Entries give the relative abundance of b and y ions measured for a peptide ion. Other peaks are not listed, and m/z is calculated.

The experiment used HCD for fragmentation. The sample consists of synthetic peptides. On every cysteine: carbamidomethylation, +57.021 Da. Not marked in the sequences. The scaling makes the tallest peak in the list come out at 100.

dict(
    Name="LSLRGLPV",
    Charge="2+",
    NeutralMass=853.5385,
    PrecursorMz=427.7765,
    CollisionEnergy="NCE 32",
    ions=[(741.462, 53, "y7"), (654.430, 21, "y6"), (640.414, 94, "b6"), (541.346, 4, "y5"), (527.330, 28, "b5"), (470.309, 5, "b4"), (369.237, 3, "b7(2+)"), (314.207, 3, "b3"), (215.139, 100, "y2"), (201.123, 6, "b2"), (118.086, 3, "y1")]
)

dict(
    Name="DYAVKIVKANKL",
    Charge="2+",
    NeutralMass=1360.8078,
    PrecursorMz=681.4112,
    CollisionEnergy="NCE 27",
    ions=[(1012.688, 8, "y9"), (913.619, 42, "y8"), (789.451, 17, "b7"), (785.524, 33, "y7"), (690.382, 17, "b6"), (672.440, 25, "y6"), (623.898, 33, "y11(2+)"), (615.864, 100, "b11(2+)"), (573.372, 17, "y5"), (542.366, 33, "y10(2+)"), (506.848, 17, "y9(2+)"), (457.313, 8, "y8(2+)"), (449.203, 25, "b4"), (445.277, 8, "y4"), (350.135, 92, "b3"), (279.098, 33, "b2"), (260.197, 17, "y2")]
)

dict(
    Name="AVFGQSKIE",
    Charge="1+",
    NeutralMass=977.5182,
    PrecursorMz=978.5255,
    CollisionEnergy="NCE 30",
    ions=[(831.472, 100, "b8"), (808.420, 57, "y7"), (718.388, 46, "b7"), (661.352, 55, "y6"), (590.293, 42, "b6"), (503.261, 32, "b5"), (476.271, 52, "y4"), (389.239, 48, "y3"), (375.203, 24, "b4"), (318.181, 38, "b3"), (261.145, 22, "y2"), (171.113, 23, "b2")]
)

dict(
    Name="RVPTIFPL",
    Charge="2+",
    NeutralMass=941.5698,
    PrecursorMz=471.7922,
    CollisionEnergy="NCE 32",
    ions=[(714.430, 75, "b6"), (567.361, 31, "b5"), (454.277, 4, "b4"), (376.223, 4, "y3"), (357.719, 2, "b6(2+)"), (256.177, 6, "b2"), (229.155, 100, "y2"), (132.102, 4, "y1")]
)

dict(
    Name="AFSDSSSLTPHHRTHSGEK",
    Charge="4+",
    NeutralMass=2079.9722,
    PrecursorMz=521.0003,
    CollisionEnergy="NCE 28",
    ions=[(1185.587, 2, "y10"), (951.476, 4, "y8"), (931.941, 4, "y17(2+)"), (888.425, 21, "y16(2+)"), (830.911, 97, "y15(2+)"), (814.417, 4, "y7"), (787.395, 69, "y14(2+)"), (743.879, 79, "y13(2+)"), (700.363, 41, "y12(2+)"), (670.652, 9, "y18(3+)"), (658.315, 3, "y6"), (643.821, 53, "y11(2+)"), (621.630, 85, "y17(3+)"), (593.297, 100, "y10(2+)"), (592.619, 20, "y16(3+)"), (554.276, 35, "y15(3+)"), (544.771, 13, "y9(2+)"), (525.266, 13, "y14(3+)"), (496.255, 6, "y13(3+)"), (476.241, 12, "y8(2+)"), (467.244, 1, "y12(3+)"), (429.550, 3, "y11(3+)"), (420.209, 4, "y4"), (395.867, 8, "y10(3+)"), (306.145, 7, "b3"), (219.113, 47, "b2"), (147.113, 3, "y1")]
)

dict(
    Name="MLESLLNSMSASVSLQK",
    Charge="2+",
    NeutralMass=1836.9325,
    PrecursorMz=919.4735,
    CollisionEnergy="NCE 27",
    ions=[(1593.815, 5, "y15"), (1464.773, 14, "y14"), (1377.741, 12, "y13"), (1264.657, 80, "y12"), (1177.559, 2, "b11"), (1151.573, 100, "y11"), (1106.522, 2, "b10"), (1037.530, 54, "y10"), (1019.490, 7, "b9"), (950.498, 39, "y9"), (888.450, 11, "b8"), (853.953, 14, "y16(2+)"), (819.457, 44, "y8"), (801.417, 10, "b7"), (797.411, 6, "y15(2+)"), (732.425, 19, "y7"), (687.375, 21, "b6"), (661.388, 25, "y6"), (574.291, 30, "b5"), (475.287, 52, "y4"), (461.206, 23, "b4"), (388.255, 11, "y3"), (374.174, 23, "b3"), (275.171, 15, "y2"), (245.132, 30, "b2"), (147.113, 9, "y1")]
)

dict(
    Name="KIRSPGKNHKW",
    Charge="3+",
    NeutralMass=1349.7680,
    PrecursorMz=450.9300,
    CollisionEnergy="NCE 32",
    ions=[(881.532, 17, "b8"), (639.394, 26, "b6"), (611.844, 44, "y10(2+)"), (584.294, 21, "y4"), (573.846, 67, "b10(2+)"), (555.302, 22, "y9(2+)"), (509.799, 100, "b9(2+)"), (333.192, 34, "y2"), (205.097, 46, "y1")]
)

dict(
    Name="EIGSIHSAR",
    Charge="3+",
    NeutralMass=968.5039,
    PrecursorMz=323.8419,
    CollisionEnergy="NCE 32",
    ions=[(727.385, 3, "y7"), (670.363, 1, "y6"), (583.331, 12, "y5"), (470.247, 100, "y4"), (364.196, 16, "y7(2+)"), (335.685, 6, "y6(2+)"), (333.188, 83, "y3"), (292.169, 12, "y5(2+)"), (246.156, 11, "y2"), (235.627, 76, "y4(2+)"), (175.119, 32, "y1")]
)

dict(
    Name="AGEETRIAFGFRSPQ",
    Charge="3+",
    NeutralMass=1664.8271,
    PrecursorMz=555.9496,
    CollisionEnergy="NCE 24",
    ions=[(1032.511, 4, "b10"), (1022.542, 1, "y9"), (975.489, 6, "b9"), (909.458, 13, "y8"), (838.421, 69, "y7"), (828.421, 45, "b8"), (797.902, 100, "y14(2+)"), (769.392, 73, "y13(2+)"), (760.386, 9, "b14(2+)"), (757.384, 20, "b7"), (711.860, 14, "b13(2+)"), (704.870, 98, "y12(2+)"), (691.352, 100, "y6"), (668.344, 8, "b12(2+)"), (644.300, 20, "b6"), (640.349, 59, "y11(2+)"), (634.331, 31, "y5"), (589.825, 11, "y10(2+)"), (516.759, 7, "b10(2+)"), (488.248, 17, "b9(2+)"), (487.262, 12, "y4"), (455.233, 6, "y8(2+)"), (419.714, 52, "y7(2+)"), (414.714, 45, "b8(2+)"), (387.151, 7, "b4"), (379.196, 23, "b7(2+)"), (346.180, 20, "y6(2+)"), (331.161, 5, "y3"), (322.654, 18, "b6(2+)"), (317.669, 5, "y5(2+)"), (258.108, 20, "b3"), (244.129, 8, "y2"), (147.076, 3, "y1"), (129.066, 30, "b2")]
)

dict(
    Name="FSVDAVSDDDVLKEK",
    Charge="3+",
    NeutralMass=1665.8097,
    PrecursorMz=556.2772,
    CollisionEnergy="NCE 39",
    ions=[(1333.648, 9, "y12"), (1218.621, 7, "y11"), (1147.584, 17, "y10"), (1048.516, 100, "y9"), (961.484, 25, "y8"), (846.457, 29, "y7"), (731.430, 22, "y6"), (667.328, 3, "y12(2+)"), (616.403, 34, "y5"), (609.814, 3, "y11(2+)"), (574.296, 11, "y10(2+)"), (524.761, 26, "y9(2+)"), (520.240, 6, "b5"), (517.334, 71, "y4"), (481.245, 6, "y8(2+)"), (449.203, 8, "b4"), (423.732, 8, "y7(2+)"), (404.250, 93, "y3"), (366.219, 3, "y6(2+)"), (334.176, 1, "b3"), (308.705, 2, "y5(2+)"), (276.155, 46, "y2"), (235.108, 69, "b2"), (147.113, 26, "y1")]
)

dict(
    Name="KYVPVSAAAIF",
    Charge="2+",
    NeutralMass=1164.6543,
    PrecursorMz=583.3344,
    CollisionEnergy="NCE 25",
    ions=[(1000.583, 31, "b10"), (887.499, 100, "b9"), (816.461, 21, "b8"), (775.435, 9, "y8"), (745.424, 9, "b7"), (674.387, 2, "b6"), (587.355, 4, "b5"), (579.314, 2, "y6"), (500.795, 4, "b10(2+)"), (444.253, 25, "b9(2+)"), (408.734, 32, "b8(2+)"), (391.234, 16, "b3"), (373.216, 8, "b7(2+)"), (279.170, 24, "y2"), (166.086, 30, "y1")]
)

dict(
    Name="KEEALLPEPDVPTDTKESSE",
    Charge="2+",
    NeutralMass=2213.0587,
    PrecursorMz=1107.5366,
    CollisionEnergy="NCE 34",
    ions=[(1530.681, 6, "y14"), (1304.585, 18, "y12"), (1221.636, 9, "b11"), (1207.532, 1, "y11"), (1122.568, 6, "b10"), (1092.505, 13, "y10"), (993.437, 53, "y9"), (946.978, 3, "b17(2+)"), (910.488, 18, "b8"), (896.384, 2, "y8"), (822.386, 2, "y15(2+)"), (795.337, 6, "y7"), (781.445, 5, "b7"), (765.844, 2, "y14(2+)"), (684.393, 100, "b6"), (680.310, 24, "y6"), (579.262, 16, "y5"), (571.309, 61, "b5"), (458.225, 16, "b4"), (451.167, 2, "y4"), (387.187, 15, "b3"), (258.145, 18, "b2"), (235.092, 3, "y2"), (148.060, 1, "y1")]
)

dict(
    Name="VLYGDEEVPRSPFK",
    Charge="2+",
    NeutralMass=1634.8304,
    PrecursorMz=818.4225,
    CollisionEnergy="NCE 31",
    ions=[(1489.732, 3, "b13"), (1423.685, 44, "y12"), (1260.622, 54, "y11"), (1245.611, 2, "b11"), (1203.600, 16, "y10"), (1158.579, 3, "b10"), (1088.573, 22, "y9"), (959.531, 19, "y8"), (905.425, 4, "b8"), (830.488, 26, "y7"), (806.357, 9, "b7"), (768.888, 23, "y13(2+)"), (731.420, 100, "y6"), (712.346, 90, "y12(2+)"), (677.314, 2, "b6"), (634.367, 4, "y5"), (630.815, 15, "y11(2+)"), (602.304, 5, "y10(2+)"), (548.271, 3, "b5"), (544.790, 7, "y9(2+)"), (478.266, 6, "y4"), (433.245, 2, "b4"), (391.234, 7, "y3"), (376.223, 5, "b3"), (294.181, 2, "y2"), (213.160, 49, "b2"), (147.113, 11, "y1")]
)